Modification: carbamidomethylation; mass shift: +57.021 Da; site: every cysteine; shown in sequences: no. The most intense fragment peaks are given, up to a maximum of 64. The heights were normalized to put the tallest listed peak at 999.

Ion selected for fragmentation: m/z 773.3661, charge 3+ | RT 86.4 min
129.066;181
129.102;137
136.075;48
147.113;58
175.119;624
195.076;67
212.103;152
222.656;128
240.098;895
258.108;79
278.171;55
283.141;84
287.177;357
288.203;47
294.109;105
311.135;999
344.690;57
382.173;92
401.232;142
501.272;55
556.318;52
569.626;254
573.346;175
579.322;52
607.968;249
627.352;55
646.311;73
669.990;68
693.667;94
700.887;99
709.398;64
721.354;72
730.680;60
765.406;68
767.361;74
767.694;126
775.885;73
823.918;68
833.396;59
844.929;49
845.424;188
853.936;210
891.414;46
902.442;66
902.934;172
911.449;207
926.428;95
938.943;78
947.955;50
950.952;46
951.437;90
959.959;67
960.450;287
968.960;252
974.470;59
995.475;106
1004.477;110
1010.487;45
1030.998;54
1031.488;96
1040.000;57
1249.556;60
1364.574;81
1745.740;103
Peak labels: 175.119 (y1); 222.656 (y3^2+); 573.346 (y4); 287.177 (y4^2+); 344.690 (y5^2+); 401.232 (y6^2+); 501.272 (y8^2+); 579.322 (y9^2+); 709.398 (y11^2+); 853.936 (y13^2+); 911.449 (y14^2+); 968.960 (y15^2+); 1004.477 (y16^2+); 669.990 (y16^3+); 1040.000 (y17^2+); 693.667 (y17^3+); 240.098 (b2); 311.135 (b3); 382.173 (b4); 1745.740 (b15); 556.318 (y4-NH3); 278.171 (y4-H2O^2+); 627.352 (y10-NH3^2+); 700.887 (y11-NH3^2+); 765.406 (y12-NH3^2+); 844.929 (y13-H2O^2+); 845.424 (y13-NH3^2+); 902.442 (y14-H2O^2+); 902.934 (y14-NH3^2+); 959.959 (y15-H2O^2+); 960.450 (y15-NH3^2+); 995.475 (y16-H2O^2+); 1030.998 (y17-H2O^2+); 1031.488 (y17-NH3^2+); 294.109 (b3-NH3); 212.103 (a2); 283.141 (a3); 767.361 (p-H2O^3+); 767.694 (p-NH3^3+); 258.108 (AAD internal)
Potential peptides:
  (pyro)-QQAADDCEFLRAELDELRR (confidence 99%)
PTMs: cyclisation to pyroglutamate on the N-terminus
Monoisotopic mass: 2317.0757 Da
Mass error: +0.3 ppm
Cleavages seen: 13 of 18
From protein: Huntingtin-interacting protein 1 (HIP1, O00291)
Position in protein: 424-442
Observed mass: 2317.076 Da

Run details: The biological source of the sample is Homo sapiens. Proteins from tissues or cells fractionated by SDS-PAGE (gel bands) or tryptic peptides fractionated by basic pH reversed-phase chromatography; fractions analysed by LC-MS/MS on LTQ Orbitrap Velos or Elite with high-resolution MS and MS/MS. Sample details: clinical group: histologically normal; time: fetal; material: heart; extract: basic reversed-phase peptide fractionation; method: basic reversed-phase fractionation, LTQ Orbitrap Elite; fraction: 22. Proteolytic enzyme: trypsin. Dissociation method: HCD.